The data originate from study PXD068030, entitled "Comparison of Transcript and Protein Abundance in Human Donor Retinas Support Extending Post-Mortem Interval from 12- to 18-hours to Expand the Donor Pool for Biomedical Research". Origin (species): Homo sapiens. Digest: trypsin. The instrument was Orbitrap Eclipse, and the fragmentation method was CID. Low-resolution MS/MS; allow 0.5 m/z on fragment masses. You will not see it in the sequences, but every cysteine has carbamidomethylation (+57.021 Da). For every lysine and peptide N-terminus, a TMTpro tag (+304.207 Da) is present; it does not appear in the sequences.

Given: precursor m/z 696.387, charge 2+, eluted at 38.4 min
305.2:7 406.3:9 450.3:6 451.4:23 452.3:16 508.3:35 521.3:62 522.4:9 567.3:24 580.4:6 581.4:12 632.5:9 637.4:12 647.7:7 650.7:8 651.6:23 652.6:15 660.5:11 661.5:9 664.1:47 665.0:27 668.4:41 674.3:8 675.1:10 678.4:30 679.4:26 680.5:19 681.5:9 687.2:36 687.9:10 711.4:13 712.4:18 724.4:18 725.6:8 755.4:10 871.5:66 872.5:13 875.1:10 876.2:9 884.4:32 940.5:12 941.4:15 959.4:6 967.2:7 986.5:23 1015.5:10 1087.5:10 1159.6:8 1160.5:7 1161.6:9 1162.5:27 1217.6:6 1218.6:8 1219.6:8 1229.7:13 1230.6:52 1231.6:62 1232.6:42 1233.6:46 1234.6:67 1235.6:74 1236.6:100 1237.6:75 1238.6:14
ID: TDFSEGK
Conf.: confident
Could also be: n/a
PTMs: only the fixed ones | Elemental formula: C49[13C]14H100N10[15N]4O20 | Calculated mass: 1390.7589 Da | Source protein: DnaJ homolog subfamily C member 13 (DNAJC13, O75165) | Position in protein: 102-108 | Taxon: Homo sapiens | Measured neutral mass: 1390.759 Da
Fragment assignments:
451.4,y1
508.3,y2
637.4,y3
724.4,y4
871.5,y5
986.5,y6
406.3,b1
521.3,b2
668.4,b3
755.4,b4
884.4,b5
941.4,b6
687.2,precursor-H2O++
522.4,b2 iso1
872.5,y5 iso1